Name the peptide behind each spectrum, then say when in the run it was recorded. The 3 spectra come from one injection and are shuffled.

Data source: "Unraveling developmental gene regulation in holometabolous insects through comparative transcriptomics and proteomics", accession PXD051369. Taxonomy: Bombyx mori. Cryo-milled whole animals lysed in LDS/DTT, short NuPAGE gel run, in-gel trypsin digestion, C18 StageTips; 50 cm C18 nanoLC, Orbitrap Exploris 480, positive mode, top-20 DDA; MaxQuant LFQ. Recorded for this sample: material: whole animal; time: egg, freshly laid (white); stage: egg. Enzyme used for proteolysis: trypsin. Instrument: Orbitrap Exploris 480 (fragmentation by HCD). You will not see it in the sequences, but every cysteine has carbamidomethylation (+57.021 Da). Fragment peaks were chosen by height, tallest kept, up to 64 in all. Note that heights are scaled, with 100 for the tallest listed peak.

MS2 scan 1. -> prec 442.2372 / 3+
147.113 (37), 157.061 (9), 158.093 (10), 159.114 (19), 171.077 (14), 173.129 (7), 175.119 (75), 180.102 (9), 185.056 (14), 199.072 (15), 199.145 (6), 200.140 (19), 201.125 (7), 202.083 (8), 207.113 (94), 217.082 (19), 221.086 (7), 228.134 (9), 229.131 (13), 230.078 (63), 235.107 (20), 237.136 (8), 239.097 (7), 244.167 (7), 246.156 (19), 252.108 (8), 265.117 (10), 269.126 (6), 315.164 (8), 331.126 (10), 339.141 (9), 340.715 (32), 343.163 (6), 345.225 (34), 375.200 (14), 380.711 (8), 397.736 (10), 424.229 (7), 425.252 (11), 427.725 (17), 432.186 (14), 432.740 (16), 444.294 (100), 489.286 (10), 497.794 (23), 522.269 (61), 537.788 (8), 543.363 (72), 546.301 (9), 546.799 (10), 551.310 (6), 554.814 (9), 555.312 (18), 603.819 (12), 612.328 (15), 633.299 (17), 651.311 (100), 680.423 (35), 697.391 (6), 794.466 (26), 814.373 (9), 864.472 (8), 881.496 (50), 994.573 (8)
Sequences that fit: {"TN[Deamidated]NLSNHVVVAR": 0.90, "TNN[Deamidated]LSNHVVVAR": 0.05}
Marked peaks (top candidate): 158.093 y1-NH3; 173.129 internal LS-CO; 175.119 y1; 199.072 b2-H2O; 199.145 internal VV; 200.140 internal NL-CO; 201.125 internal LS; 202.083 internal SN; 217.082 b2; 228.134 internal NL; 229.131 y2-NH3; 230.078 internal N[Deamidated]N; 237.136 internal HV; 246.156 y2; 252.108 internal NH; 315.164 internal NLS; 331.126 b3; 339.141 internal SNH; 340.715 y6 2+; 343.163 internal N[Deamidated]NL; 345.225 y3; 397.736 y7 2+; 432.740 y8-NH3 2+; 444.294 y4; 489.286 y9-NH3 2+; 497.794 y9 2+; 543.363 y5; 546.301 y10-NH3 2+; 546.799 y10-NH3 2+ 13C; 554.814 y10 2+; 603.819 y11-NH3 2+; 612.328 y11 2+; 680.423 y6; 794.466 y7; 864.472 y8-NH3; 881.496 y8; 994.573 y9
tR = 45.7 min

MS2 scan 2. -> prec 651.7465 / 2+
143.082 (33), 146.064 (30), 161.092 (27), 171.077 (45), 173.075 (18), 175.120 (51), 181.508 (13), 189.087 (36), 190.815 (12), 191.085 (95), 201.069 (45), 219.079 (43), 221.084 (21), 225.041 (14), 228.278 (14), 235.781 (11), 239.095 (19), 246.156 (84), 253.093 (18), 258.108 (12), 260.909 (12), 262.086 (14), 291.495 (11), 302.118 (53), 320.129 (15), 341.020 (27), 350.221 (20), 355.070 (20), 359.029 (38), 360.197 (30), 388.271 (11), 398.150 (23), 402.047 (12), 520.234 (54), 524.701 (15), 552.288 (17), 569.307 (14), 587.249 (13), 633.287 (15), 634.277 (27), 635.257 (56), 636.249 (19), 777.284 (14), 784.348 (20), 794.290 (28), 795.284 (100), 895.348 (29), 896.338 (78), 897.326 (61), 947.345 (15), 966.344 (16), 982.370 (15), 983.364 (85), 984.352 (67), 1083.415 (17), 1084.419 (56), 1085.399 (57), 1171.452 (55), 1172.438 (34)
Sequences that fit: {"MSTSTCN[Deamidated]CNAR": 0.85, "MSTSTCNCN[Deamidated]AR": 0.15}
Marked peaks (top candidate): 161.092 internal ST-CO; 171.077 internal ST-H2O; 175.120 y1; 189.087 internal ST; 191.085 a2; 201.069 b2-H2O; 219.079 b2; 246.156 y2; 262.086 internal TC; 302.118 b3-H2O; 320.129 b3; 360.197 y3; 398.150 y6 2+; 520.234 y4; 635.257 y5; 795.284 y6; 896.338 y7; 966.344 y8-NH3; 983.364 y8; 1084.419 y9; 1171.452 y10
tR = 22.4 min

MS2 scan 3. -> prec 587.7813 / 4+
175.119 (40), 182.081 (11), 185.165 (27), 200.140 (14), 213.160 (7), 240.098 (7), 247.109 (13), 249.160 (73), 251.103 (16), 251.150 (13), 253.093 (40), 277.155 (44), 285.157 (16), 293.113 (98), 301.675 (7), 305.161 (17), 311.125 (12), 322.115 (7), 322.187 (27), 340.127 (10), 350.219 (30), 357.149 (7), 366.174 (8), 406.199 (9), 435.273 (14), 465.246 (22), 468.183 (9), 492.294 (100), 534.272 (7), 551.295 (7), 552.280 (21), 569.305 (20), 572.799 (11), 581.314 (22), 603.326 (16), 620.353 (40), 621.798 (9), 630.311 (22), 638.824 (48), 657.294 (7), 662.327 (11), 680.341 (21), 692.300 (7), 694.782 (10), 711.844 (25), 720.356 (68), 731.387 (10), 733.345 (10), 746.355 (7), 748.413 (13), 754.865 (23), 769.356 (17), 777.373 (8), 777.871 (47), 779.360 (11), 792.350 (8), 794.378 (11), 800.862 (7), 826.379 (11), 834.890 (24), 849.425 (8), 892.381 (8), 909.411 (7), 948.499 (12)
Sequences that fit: {"VIHDSQNN[Deamidated]YDREQQQGLFR": 0.98}
Marked peaks: 175.119 y1; 185.165 a2; 213.160 b2; 251.150 internal IH; 253.093 internal HD; 305.161 y2-NH3; 322.115 internal HDS-H2O; 322.187 y2; 340.127 internal HDS; 350.219 b3; 435.273 y3; 465.246 b4; 468.183 internal HDSQ; 492.294 y4; 534.272 b5-H2O; 552.280 b5; 572.799 y9-NH3 2+; 581.314 y9 2+; 603.326 y5-NH3; 620.353 y5; 630.311 y10-NH3 2+; 638.824 y10 2+; 662.327 b6-H2O; 680.341 b6; 711.844 y11-NH3 2+; 720.356 y11 2+; 731.387 y6-NH3; 748.413 y6; 769.356 y12-NH3 2+; 777.871 y12 2+; 794.378 b7; 800.862 b13 2+; 826.379 y13-NH3 2+; 834.890 y13 2+; 892.381 b8-NH3; 909.411 b8
tR = 52.9 min